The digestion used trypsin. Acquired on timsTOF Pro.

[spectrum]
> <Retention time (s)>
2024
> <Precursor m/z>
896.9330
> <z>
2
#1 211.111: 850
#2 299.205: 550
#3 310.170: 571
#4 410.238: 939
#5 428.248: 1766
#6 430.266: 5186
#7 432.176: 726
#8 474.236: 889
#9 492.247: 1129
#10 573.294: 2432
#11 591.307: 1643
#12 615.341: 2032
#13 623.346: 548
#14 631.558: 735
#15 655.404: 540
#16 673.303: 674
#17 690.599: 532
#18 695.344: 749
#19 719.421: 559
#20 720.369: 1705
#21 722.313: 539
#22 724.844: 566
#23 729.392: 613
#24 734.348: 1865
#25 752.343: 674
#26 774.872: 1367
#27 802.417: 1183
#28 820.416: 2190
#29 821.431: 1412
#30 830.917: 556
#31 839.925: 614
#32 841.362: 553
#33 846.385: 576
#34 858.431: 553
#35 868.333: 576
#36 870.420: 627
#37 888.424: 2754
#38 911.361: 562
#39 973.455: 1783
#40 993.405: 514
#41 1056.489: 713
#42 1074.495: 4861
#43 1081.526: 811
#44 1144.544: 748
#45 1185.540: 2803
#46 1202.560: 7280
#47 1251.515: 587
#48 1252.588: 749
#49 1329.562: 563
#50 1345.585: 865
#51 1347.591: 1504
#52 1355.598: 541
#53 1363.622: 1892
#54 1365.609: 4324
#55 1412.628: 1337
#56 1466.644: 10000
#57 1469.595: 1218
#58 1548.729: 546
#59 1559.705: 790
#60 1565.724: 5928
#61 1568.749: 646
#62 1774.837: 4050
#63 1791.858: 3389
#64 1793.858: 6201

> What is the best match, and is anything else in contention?
* NLVTYQTDENGQPVSK	confident

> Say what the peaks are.
430.27 y4, 615.34 y6, 729.39 y7, 858.43 y8, 973.46 y9, 1074.50 y10, 1202.56 y11, 1365.61 y12, 1565.72 y14, 839.93 y15(2+), 428.25 b4, 591.31 b5, 820.42 b7, 1363.62 b12, 1559.71 b14, 1056.49 y10-H2O, 1185.54 y11-NH3, 1347.59 y12-H2O, 724.84 y13-H2O(2+), 1548.73 y14-NH3, 774.87 y14-NH3(2+), 830.92 y15-H2O(2+), 211.11 b2-NH3, 310.17 b3-NH3, 410.24 b4-H2O, 573.29 b5-H2O, 802.42 b7-H2O, 1345.59 b12-H2O, 299.21 a3, 888.42 parent-NH3(2+)

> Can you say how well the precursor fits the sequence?
Computed m/z 896.9392, giving -6.9 ppm error.

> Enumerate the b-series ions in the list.
b4, b5, b7, b12 and b14.